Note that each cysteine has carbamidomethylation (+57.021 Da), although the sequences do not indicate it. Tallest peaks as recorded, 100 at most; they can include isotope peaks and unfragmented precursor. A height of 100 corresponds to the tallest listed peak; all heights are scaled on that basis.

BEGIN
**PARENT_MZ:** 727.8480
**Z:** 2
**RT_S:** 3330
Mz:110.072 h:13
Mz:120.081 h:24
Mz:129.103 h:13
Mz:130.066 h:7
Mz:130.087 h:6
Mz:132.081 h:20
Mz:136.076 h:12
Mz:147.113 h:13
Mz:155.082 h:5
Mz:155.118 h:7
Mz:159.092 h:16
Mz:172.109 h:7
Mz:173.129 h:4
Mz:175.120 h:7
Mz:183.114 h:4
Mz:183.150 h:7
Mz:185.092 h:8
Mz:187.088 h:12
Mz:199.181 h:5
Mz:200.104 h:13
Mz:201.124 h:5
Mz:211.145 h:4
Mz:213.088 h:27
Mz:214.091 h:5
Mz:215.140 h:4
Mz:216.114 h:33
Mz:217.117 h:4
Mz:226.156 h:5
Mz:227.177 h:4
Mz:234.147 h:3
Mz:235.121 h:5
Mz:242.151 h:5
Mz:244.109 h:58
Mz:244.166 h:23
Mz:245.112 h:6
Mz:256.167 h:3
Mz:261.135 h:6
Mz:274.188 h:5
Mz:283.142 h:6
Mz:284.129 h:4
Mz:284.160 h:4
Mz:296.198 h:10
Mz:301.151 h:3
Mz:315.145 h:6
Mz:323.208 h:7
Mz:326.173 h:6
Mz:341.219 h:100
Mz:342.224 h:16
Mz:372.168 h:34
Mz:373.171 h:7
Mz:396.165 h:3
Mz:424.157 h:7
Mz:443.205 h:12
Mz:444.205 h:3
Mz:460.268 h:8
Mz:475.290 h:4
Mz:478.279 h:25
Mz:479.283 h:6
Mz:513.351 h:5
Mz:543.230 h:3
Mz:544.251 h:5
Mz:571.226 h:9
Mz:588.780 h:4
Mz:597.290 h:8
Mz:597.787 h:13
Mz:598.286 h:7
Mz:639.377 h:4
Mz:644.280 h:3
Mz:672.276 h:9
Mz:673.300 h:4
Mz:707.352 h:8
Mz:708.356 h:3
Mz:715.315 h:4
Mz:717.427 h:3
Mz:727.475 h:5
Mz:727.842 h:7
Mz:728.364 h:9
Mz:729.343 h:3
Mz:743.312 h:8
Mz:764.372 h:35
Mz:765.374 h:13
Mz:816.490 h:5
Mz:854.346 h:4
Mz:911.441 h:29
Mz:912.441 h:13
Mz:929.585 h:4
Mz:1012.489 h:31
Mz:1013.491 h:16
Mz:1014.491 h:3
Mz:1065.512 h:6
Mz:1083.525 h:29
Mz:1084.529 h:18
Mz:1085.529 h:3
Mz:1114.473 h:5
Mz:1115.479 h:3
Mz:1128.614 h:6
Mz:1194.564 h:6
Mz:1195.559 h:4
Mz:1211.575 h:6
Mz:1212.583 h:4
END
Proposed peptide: GWQATFGGGDHPPK
Probability: 99%
Chemical formula: C66H91N19O19
Calculated mass: 1453.6739 Da
Share of listed intensity explained: 71%
Cleavages seen: 10 of 13
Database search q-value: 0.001
Protein match: Glutathione S-transferase class-mu 26 kDa isozyme (P08515)
Precursor neutral mass: 1453.681 Da
Specificity: one end was not made by the enzyme
Residues whose order the peaks leave open: G1-W2, G8-D10
Fragment ions: 110.072 Imm-H; 120.081 Imm-F; 129.103 y1-H2O; 130.087 y1-NH3; 147.113 y1; 159.092 Imm-W; 172.109 internal QA-CO; 200.104 internal QA; 216.114 a2; 217.117 a2 iso1; 226.156 y2-H2O; 235.121 internal HP; 244.109 b2; 244.166 y2; 245.112 b2 iso1; 283.142 internal QAT-H2O; 301.151 internal QAT; 315.145 internal WQ; 323.208 y3-H2O; 341.219 y3; 342.224 y3 iso1; 372.168 b3; 373.171 b3 iso1; 443.205 b4; 444.205 b4 iso1; 460.268 y4-H2O; 478.279 y4; 479.283 y4 iso1; 544.251 b5; 597.290 y12-H2O 2+; 597.787 y12-NH3 2+; 598.286 y12-NH3 2+ iso1; 707.352 y7; 708.356 y7 iso1; 727.842 prec 2+; 764.372 y8; 765.374 y8 iso1; 911.441 y9; 912.441 y9 iso1; 1012.489 y10; 1013.491 y10 iso1; 1014.491 y10 iso2; 1065.512 y11-H2O; 1083.525 y11; 1084.529 y11 iso1; 1085.529 y11 iso2; 1114.473 b11; 1115.479 b11 iso1; 1194.564 y12-NH3; 1195.559 y12-NH3 iso1; 1211.575 y12; 1212.583 y12 iso1

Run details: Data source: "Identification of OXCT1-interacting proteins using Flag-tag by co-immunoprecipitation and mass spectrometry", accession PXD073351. The sample is from Homo sapiens. Digestion enzyme: trypsin. Spectra from Q Exactive HF-X, fragmentation method HCD.